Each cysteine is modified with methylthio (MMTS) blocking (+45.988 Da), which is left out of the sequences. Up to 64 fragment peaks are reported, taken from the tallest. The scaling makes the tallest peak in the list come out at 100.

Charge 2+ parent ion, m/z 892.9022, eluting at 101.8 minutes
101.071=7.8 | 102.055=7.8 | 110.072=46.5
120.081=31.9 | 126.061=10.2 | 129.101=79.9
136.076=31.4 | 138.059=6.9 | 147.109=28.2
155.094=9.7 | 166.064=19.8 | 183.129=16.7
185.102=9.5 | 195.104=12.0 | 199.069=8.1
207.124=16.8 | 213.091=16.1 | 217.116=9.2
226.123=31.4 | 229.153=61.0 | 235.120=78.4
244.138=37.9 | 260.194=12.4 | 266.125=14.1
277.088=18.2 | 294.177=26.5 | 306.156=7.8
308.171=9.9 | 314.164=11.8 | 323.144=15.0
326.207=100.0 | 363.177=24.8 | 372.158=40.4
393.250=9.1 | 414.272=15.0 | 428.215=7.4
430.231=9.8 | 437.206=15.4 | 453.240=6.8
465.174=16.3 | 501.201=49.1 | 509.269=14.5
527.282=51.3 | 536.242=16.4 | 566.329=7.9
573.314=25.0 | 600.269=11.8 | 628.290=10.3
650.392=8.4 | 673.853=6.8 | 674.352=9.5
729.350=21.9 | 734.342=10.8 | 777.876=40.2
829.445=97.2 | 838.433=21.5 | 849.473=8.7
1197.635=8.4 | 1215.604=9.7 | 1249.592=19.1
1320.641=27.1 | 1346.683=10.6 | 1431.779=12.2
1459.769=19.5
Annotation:
260.194 → y2+ +LK
650.392 → y5+ +FDK
1249.592 → y10+
1320.641 → y11+ +A
729.350 → y12++ +H
777.876 → y13++ +P
465.174 → b4+
129.101 → y1-H2O+
110.072 → imm(H)
120.081 → imm(F)
136.076 → imm(Y)
Call: DDPHACYSTVFDKLK
Confidence: probable
PTMs: only the fixed ones; Calculated monoisotopic mass: 1783.7909 Da; Explained intensity: 23%; Backbone bonds with an ion: 6 of 14; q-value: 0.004; Protein's organism: Bos taurus; Precursor neutral mass: 1783.790 Da

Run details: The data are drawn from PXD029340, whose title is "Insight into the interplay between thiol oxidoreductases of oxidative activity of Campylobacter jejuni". Sample from Campylobacter jejuni subsp. jejuni 81116. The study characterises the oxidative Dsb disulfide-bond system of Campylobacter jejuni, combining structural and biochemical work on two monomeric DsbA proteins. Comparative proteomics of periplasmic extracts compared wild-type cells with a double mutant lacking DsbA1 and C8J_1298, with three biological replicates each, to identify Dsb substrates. The sample: strain: 81116; genome: CP000814; material: cells; extract: periplasmic proteins (osmotic shock, TCA precipitation); medium: BHI with 5% fetal bovine serum; time: 16-18 h; setting: microaerobic, 37 °C. Peptides were produced with trypsin as the protease. Measured on Q Exactive.